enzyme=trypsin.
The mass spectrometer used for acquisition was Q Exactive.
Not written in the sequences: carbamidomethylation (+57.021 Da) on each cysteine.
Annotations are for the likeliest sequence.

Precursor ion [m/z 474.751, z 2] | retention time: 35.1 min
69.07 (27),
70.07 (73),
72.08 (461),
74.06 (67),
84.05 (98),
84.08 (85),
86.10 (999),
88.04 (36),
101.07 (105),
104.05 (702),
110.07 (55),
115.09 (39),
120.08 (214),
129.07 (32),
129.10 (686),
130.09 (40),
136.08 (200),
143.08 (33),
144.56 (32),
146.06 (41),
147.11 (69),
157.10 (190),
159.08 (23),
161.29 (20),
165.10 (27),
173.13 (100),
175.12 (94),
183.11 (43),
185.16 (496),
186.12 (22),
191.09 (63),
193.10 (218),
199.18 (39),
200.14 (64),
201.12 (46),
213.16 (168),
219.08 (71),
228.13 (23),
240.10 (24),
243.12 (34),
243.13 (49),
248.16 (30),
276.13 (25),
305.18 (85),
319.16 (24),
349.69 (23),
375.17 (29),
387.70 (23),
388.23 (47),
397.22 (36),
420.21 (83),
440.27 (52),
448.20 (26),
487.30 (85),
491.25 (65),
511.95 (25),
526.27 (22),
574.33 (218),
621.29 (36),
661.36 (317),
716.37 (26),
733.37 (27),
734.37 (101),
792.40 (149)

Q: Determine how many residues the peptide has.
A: Length: 9 residues.

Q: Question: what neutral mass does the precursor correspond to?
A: In daltons, 947.487, from (m/z − 1.00728) × 2.

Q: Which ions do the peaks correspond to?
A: 175.12 y1, 388.23 y3, 487.30 y4, 574.33 y5, 661.36 y6, 792.40 y7, 157.10 b2, 375.17 b4, 387.70 y7-H2O^2, 129.10 a2, 191.09 internal-MS-CO, 219.08 internal-MS, 72.08 V immonium, 104.05 M immonium

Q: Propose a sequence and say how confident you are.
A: {"GVMSSVNVR": "confident"}

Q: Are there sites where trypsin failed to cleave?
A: No.

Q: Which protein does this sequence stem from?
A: Ankyrin repeat and FYVE domain containing 1 (ankfy1, A0A8C4E7S8), residues 160 to 168.

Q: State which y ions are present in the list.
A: y1, y3, y4, y5, y6 and y7.

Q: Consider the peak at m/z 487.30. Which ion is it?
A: Peak at m/z 487.30, assigned y4: the last 4 residues (VNVR), charge 1+.